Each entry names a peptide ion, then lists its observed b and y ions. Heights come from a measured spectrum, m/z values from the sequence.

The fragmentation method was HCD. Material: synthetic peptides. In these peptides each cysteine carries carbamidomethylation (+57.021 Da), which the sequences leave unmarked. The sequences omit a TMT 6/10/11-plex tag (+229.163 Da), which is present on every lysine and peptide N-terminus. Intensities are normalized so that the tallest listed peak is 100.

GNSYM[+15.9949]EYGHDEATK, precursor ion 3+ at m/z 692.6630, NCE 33
287.192 2 b1
376.276 32 y1
401.235 5 b2
465.248 86 y6(2+)
477.323 50 y2
488.267 10 b3
493.759 33 y7(2+)
548.361 62 y3
575.291 29 y8(2+)
639.812 6 y9(2+)
642.779 20 b9(2+)
651.330 31 b4
677.403 77 y4
700.293 46 b10(2+)
713.330 2 y10(2+)
764.814 22 b11(2+)
792.430 100 y5
794.861 1 y11(2+)
798.365 8 b5
800.333 12 b12(2+)
838.377 1 y12(2+)
850.857 3 b13(2+)
927.408 28 b6
986.510 17 y7
1090.471 10 b7
1147.493 18 b8
1278.616 1 y9

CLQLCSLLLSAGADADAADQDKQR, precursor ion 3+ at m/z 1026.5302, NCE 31
175.119 9 y1
303.178 3 y2
330.721 79 y3(2+)
388.235 3 y4(2+)
390.201 12 b1
452.264 93 y5(2+)
503.285 10 b2
509.778 7 y6(2+)
545.296 7 y7(2+)
580.815 100 y8(2+)
631.344 21 b3
638.328 9 y9(2+)
660.435 9 y3
673.847 84 y10(2+)
731.360 9 y11(2+)
744.428 22 b4
766.879 5 y12(2+)
775.462 3 y4
795.389 13 y13(2+)
830.908 12 y14(2+)
874.424 22 y15(2+)
903.521 9 y5
904.458 12 b5
930.966 18 y16(2+)
987.508 11 y17(2+)
991.490 21 b6
1018.548 10 y6
1044.050 6 y18(2+)
1087.566 9 y19(2+)
1089.585 9 y7
1104.574 38 b7
1160.622 13 y8
1167.582 18 y20(2+)
1217.658 34 b8
1224.124 15 y21(2+)
1275.649 10 y9
1288.153 15 y22(2+)
1330.742 24 b9
1344.695 14 y23(2+)
1346.686 13 y10
1417.774 8 b10
1452.236 9 b23(2+)
1461.713 36 y11
1488.812 4 b11
1532.750 4 y12
1589.772 15 y13
1660.809 7 y14
1731.897 14 b14
1747.841 12 y15
1860.925 2 y16
1917.961 10 b16

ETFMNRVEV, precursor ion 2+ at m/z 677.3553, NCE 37
247.129 8 y2
359.213 63 b1
460.260 39 b2
504.760 100 b6(2+)
554.295 21 b7(2+)
607.329 95 b3
616.341 13 y5
618.816 71 b8(2+)
738.369 74 b4
747.382 16 y6
852.412 42 b5
894.450 18 y7
995.498 66 y8